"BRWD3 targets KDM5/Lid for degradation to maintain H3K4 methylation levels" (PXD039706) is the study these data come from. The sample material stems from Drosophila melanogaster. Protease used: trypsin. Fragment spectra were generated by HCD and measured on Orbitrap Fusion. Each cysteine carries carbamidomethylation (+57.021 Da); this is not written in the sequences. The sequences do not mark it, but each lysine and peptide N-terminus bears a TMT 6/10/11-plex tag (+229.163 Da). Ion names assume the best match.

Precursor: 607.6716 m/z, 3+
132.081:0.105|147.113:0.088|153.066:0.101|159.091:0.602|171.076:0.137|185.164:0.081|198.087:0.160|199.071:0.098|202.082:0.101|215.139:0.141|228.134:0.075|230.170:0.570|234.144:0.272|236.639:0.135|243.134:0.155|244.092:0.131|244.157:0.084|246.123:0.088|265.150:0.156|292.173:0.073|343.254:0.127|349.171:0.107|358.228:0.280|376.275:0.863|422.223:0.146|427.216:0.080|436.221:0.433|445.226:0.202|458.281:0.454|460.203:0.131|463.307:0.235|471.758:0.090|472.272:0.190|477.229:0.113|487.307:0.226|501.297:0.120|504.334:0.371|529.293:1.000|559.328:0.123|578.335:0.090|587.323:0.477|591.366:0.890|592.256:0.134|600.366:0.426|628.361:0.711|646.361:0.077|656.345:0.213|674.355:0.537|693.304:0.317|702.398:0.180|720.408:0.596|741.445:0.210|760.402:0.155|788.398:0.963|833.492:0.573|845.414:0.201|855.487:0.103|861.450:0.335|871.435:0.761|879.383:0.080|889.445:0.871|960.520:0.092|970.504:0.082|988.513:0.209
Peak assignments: y1 +K at 376.275; y2 +Q at 504.334; y3 +S at 591.366; y4 +E at 720.408; y5 +L at 833.492; b1 +L at 343.254; b2 +D at 458.281; b3 +E at 587.323; b4 +S at 674.355; b5 +N at 788.398; b6 +T at 889.445; b7 +V at 988.513; y2-17 at 487.307; y2-17^2 at 244.157; y4-18 at 702.398; b4-18 at 656.345; b6-18 at 871.435; b7-18 at 970.504; a3 at 559.328; a4 at 646.361; a5 at 760.402; a6 at 861.450; a7 at 960.520; SN internal at 202.082; LE-28 internal at 215.139; LE internal at 243.134; cleaved tag at 230.170
Candidate: LDESNTVLESQK
Estimated confidence: 99%
Alternative assignments: n/a
Molecular formula: C72[13C]8H135N17[15N]2O28
Precursor error: -0.2 ppm
Share of listed intensity explained: 57%
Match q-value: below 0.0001
Organism: Drosophila melanogaster
Neutral mass: 1819.993 Da